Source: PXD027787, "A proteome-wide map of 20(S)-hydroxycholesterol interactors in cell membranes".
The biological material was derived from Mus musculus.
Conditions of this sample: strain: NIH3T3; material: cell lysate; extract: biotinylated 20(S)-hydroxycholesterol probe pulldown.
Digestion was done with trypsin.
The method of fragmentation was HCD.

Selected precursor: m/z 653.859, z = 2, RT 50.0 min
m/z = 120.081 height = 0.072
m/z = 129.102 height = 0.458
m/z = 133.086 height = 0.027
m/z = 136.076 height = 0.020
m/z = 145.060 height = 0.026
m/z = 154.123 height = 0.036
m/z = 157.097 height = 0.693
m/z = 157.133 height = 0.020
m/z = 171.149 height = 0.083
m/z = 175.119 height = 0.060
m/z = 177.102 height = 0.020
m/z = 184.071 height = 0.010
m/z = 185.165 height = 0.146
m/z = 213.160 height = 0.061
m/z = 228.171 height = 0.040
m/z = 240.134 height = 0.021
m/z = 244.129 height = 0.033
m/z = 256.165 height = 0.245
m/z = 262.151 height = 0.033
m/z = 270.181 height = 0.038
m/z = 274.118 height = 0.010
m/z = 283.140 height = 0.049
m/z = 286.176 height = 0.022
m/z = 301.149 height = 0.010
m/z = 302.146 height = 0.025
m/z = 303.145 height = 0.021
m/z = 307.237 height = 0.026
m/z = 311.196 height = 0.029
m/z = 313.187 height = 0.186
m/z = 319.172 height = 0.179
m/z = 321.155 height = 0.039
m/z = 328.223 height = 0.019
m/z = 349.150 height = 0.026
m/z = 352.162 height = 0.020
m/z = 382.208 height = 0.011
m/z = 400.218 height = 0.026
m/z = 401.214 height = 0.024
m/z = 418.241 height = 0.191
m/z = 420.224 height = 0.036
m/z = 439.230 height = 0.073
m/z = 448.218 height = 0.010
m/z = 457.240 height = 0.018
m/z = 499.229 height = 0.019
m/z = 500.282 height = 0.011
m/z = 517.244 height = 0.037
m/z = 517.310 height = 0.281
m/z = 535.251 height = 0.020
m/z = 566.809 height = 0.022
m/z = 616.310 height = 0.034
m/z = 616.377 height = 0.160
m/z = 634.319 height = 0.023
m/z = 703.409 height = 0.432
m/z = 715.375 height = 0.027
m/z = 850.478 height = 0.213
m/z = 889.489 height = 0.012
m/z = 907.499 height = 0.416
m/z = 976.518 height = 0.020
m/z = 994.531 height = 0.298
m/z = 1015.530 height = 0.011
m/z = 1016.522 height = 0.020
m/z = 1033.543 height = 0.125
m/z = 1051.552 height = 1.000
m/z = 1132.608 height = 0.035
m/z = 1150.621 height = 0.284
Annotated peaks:
* 175.119 = y1 +R
* 262.151 = y2 +S
* 319.172 = y3 +G
* 418.241 = y4 +V
* 517.310 = y5 +V
* 616.377 = y6 +V
* 703.409 = y7 +S
* 850.478 = y8 +F
* 907.499 = y9 +G
* 994.531 = y10 +S
* 1051.552 = y11 +G
* 1150.621 = y12 +V
* 157.097 = b1 +[Carbamyl]-L
* 256.165 = b2 +V
* 313.187 = b3 +G
* 400.218 = b4 +S
* 457.240 = b5 +G
* 1132.608 = b12
* 302.146 = y3-NH3
* 401.214 = y4-NH3
* 500.282 = y5-NH3
* 976.518 = y10-H2O
* 1033.543 = y11-H2O
* 566.809 = y12-H2O(2+)
* 382.208 = b4-H2O
* 439.230 = b5-H2O
* 129.102 = a1
* 228.171 = a2
* 145.060 = internal GS
* 244.129 = internal VGS
* 286.176 = internal SVV
* 301.149 = internal VGSG
* 349.150 = internal GSGF
* 120.081 = imm F
Sequences that fit: {"[Carbamyl]-LVGSGFSVVVGSR": "probable"}
PTMs: carbamylation on the N-terminus; Molecular formula: C57H95N17O18; Calculated monoisotopic mass: 1305.7041 Da; Matched intensity: 86%; Cleavages seen: 12 of 12; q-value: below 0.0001; Source protein: Metalloreductase STEAP3 (Steap3, Q8CI59); Protein's organism: Mus musculus; Measured neutral mass: 1305.703 Da